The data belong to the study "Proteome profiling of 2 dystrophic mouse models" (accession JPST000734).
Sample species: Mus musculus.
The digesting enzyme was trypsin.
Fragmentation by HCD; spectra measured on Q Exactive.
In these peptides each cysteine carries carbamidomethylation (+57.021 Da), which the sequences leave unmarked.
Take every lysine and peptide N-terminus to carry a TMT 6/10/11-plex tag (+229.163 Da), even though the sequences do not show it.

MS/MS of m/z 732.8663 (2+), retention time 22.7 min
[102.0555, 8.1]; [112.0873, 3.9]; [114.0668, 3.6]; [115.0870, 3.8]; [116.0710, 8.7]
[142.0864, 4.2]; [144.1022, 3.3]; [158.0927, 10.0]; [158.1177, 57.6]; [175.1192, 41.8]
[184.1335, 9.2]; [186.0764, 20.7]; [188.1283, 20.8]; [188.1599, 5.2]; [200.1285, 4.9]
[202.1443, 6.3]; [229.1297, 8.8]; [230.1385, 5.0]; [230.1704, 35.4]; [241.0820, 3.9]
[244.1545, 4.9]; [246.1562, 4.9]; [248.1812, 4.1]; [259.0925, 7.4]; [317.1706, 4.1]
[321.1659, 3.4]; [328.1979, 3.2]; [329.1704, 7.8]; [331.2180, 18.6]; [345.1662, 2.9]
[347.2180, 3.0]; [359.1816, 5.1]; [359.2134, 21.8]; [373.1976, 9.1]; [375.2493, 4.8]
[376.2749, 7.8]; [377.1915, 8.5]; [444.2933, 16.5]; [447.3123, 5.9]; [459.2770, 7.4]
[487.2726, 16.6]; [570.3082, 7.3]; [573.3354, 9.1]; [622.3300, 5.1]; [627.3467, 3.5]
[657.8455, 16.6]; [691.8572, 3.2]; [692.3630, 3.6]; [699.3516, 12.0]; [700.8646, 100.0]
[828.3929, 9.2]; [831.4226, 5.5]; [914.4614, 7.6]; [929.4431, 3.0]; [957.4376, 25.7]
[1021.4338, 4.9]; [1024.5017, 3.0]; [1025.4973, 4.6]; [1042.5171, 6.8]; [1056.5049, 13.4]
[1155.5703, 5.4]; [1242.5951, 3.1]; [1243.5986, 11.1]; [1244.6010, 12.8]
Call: EQM(ox)EEEVVAR 0.99
Modifications: oxidation on M3
Calculated monoisotopic mass: 1463.7129 Da
Mass error: +3.5 ppm
Bond coverage: 7 of 9
Protein's organism: Mus musculus
Residues whose order the peaks leave open: none
Explained peaks: 700.8646 (prec-CH4SO(2+)), 175.1192 (y1), 230.1704 (cleaved tag), 957.4376 (b6-CH4SO), 359.2134 (b1), 331.2180 (a1), 487.2726 (b2), 444.2933 (y4), 1056.5049 (b7-CH4SO), 699.3516 (b4-CH4SO), 158.0927 (y1-NH3), 828.3929 (b5-CH4SO), 573.3354 (y5), 229.1297 (y2-NH3), 102.0555 (Imm-E), 914.4614 (y8-CH4SO), 459.2770 (a2), 570.3082 (b3-CH4SO), 1042.5171 (y9-CH4SO), 831.4226 (y7), 1155.5703 (b8-CH4SO), 246.1562 (y2), 1021.4338 (b6), 112.0873 (Imm-R-NH3), 328.1979 (y3-NH3)